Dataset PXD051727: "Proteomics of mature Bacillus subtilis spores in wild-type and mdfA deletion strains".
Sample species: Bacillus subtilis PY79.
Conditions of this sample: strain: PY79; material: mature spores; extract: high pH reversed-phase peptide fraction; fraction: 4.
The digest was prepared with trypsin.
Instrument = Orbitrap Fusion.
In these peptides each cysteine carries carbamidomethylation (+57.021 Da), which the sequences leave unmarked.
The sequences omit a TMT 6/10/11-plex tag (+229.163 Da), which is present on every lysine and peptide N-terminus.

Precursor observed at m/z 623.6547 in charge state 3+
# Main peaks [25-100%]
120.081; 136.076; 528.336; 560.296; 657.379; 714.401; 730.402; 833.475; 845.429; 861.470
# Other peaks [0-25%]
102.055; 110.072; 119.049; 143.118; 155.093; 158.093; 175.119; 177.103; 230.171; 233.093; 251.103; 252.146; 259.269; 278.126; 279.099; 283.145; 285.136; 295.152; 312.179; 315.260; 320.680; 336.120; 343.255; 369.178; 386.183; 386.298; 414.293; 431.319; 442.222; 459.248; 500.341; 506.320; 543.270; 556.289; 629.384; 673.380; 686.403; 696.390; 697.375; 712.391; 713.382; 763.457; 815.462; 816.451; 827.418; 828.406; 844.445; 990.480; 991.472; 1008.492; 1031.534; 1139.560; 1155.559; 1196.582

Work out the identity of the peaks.
175.119: y(1) +R | 312.179: y(2) +H | 459.248: y(3) +F | 560.296: y(4) +T | 673.380: y(5) +L | 730.402: y(6) +G | 845.429: y(7) +D | 1008.492: y(8) +Y | 1155.559: y(9) +F | 343.255: b(1) +L | 414.293: b(2) +A | 528.336: b(3) +N | 657.379: b(4) +E | 714.401: b(5) +G | 861.470: b(6) +F | 1139.560: b(8) +YD | 1196.582: b(9) +G | 158.093: y(1)-NH3 | 295.152: y(2)-NH3 | 442.222: y(3)-NH3 | 543.270: y(4)-NH3 | 712.391: y(6)-H2O | 713.382: y(6)-NH3 | 827.418: y(7)-H2O | 828.406: y(7)-NH3 | 990.480: y(8)-H2O | 991.472: y(8)-NH3 | 696.390: b(5)-H2O | 697.375: b(5)-NH3 | 844.445: b(6)-NH3 | 315.260: a(1) | 386.298: a(2) | 500.341: a(3) | 629.384: a(4) | 686.403: a(5) | 833.475: a(6) | 251.103: internal-YD-CO | 279.099: internal-YD | 285.136: internal-FH | 336.120: internal-YDG | 386.183: internal-TFH | 102.055: imm E | 110.072: imm H | 120.081: imm F | 136.076: imm Y | 230.171: intact tag

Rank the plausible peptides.
LANEGFYDGLTFHR
ID confidence: almost certain, 99%

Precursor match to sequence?
theoretical_mz=623.6546; error=+0.2 ppm.

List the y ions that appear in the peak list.
y1, y2, y3, y4, y5, y6, y7, y8 and y9.

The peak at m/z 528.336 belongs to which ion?
The peak at m/z 528.336 is b(3): the first 3 residues (LAN), charge 1+.